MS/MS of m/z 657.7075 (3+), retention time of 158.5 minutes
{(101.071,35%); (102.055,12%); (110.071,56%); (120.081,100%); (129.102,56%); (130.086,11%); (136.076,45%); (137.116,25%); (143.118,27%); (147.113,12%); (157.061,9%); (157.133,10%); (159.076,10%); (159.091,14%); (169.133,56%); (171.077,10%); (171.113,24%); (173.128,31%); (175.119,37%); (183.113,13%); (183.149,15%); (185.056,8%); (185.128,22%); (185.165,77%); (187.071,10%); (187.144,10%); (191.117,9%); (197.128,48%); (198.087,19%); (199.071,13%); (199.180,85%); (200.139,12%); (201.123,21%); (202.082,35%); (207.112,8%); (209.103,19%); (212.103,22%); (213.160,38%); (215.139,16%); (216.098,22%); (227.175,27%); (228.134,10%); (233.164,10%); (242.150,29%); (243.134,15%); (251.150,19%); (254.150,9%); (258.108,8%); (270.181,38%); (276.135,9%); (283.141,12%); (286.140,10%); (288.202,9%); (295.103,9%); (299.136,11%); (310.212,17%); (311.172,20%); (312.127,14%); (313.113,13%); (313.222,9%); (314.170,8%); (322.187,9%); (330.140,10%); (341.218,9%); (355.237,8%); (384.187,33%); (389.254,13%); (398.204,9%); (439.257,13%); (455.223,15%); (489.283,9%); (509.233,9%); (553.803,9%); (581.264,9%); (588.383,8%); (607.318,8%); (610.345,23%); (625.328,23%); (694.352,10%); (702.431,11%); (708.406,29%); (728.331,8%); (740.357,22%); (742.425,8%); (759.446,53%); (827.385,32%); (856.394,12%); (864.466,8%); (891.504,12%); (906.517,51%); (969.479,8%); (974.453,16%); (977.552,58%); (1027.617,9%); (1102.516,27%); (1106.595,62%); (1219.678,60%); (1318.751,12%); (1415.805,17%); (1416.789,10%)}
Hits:
1) LLQSNPVLEAFGNAKTLR | favoured, 80%
2) LLQSNPVLEAFGNAKTIR | outside chance, 15%
Ions assigned for the leading candidate:
- 101.071: immonium Q
- 102.055: immonium E
- 120.081: immonium F
- 175.119: y1
- 199.180: a2
- 227.175: b2
- 276.135: internal AFG
- 288.202: y2
- 299.136: internal SNP
- 310.212: internal PVL
- 311.172: internal NPV
- 314.170: internal LEA
- 330.140: internal QSN
- 355.237: b3
- 389.254: y3
- 398.204: internal SNPV
- 439.257: internal PVLE
- 489.283: y9(2+)
- 553.803: y10(2+)
- 588.383: y5
- 610.345: y11(2+)
- 702.431: y6
- 708.406: y13(2+)
- 742.425: y7-NH3
- 759.446: y7
- 864.466: y16-NH3(2+)
- 906.517: y8
- 977.552: y9
- 1106.595: y10
- 1219.678: y11
- 1318.751: y12
- 1415.805: y13

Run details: The sample under study is from Homo sapiens. Sample conditions: material: breast tumour tissue (FFPE) spiked with super-SILAC mix. The sample was digested using trypsin. MS2 fragmentation method: HCD.